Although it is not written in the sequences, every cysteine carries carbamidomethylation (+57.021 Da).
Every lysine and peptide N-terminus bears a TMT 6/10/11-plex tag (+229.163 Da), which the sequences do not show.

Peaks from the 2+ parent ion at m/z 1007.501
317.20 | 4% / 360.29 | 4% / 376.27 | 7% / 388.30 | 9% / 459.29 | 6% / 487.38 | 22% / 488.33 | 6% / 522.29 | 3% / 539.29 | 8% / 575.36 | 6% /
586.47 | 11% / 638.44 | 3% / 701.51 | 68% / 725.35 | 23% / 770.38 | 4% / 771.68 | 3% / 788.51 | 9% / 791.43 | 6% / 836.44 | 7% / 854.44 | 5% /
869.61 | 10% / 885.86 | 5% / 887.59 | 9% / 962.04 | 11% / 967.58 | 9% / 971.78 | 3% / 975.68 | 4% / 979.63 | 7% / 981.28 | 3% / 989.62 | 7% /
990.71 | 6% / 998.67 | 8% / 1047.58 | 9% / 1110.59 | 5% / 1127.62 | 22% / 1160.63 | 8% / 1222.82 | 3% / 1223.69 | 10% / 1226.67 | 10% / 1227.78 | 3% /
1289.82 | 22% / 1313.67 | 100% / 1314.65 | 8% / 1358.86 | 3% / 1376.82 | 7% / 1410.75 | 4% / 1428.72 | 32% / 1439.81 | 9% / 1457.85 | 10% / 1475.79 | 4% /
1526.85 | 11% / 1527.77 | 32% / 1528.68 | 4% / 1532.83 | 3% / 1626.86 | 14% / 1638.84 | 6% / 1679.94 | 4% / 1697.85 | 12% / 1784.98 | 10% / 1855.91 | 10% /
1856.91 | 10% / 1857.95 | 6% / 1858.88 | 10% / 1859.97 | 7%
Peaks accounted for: y_4 539.29 | y_5 638.44 | y_6 725.35 | y_7 854.44 | y_8 967.58 | y_9 1127.62 | y_10 1226.67 | y_11 1313.67 | y_12 1428.72 | y_13 1527.77 | y_14 1626.86 | y_15 1697.85 | b_2 388.30 | b_3 487.38 | b_4 586.47 | b_5 701.51 | b_6 788.51 | b_7 887.59 | b_8 1047.58 | b_9 1160.63 | b_10 1289.82 | b_11 1376.82 | b_12 1475.79 | b_13 1532.83 | b_14 1679.94 | y_4-NH3 522.29 | y_7-H2O 836.44 | y_9-NH3 1110.59 | y_12-H2O 1410.75 | b_6-H2O 770.38 | b_7-H2O 869.61 | b_11-H2O 1358.86 | b_12-H2O 1457.85 | a_2 360.29 | a_3 459.29 | prec-H2O(2+) 998.67 | b_3 13C 488.33 | y_10 13C 1227.78 | y_11 13C 1314.65 | y_13 13C 1528.68
First choice: SAVVDSVCLESVGFCR
Confidence: 99%
Mods: only the fixed ones
Chemical formula: C82[13C]4H141N22[15N]O28S2
Calculated monoisotopic mass: 2012.9862 Da
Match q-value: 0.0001
Protein match: Guanine nucleotide-binding protein subunit beta-like protein 1 (GNB1L, Q9BYB4)
Location: 102-117
Protein's organism: Homo sapiens

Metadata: The analysed material came from Homo sapiens. Conditions of this sample: run type: fraction series; strain: Jurkat; material: cells; health: T-cell acute lymphoblastic leukemia cell line; time: 4 hours; tmt channels: vehicle (DMSO) x3, ALV1 1 µM, ALV2 1 µM; fraction: 12. Digestion was done with trypsin. For these measurements the instrument was Orbitrap Fusion Lumos and fragmentation was done by CID. Expect fragment mass errors of up to 0.5 m/z.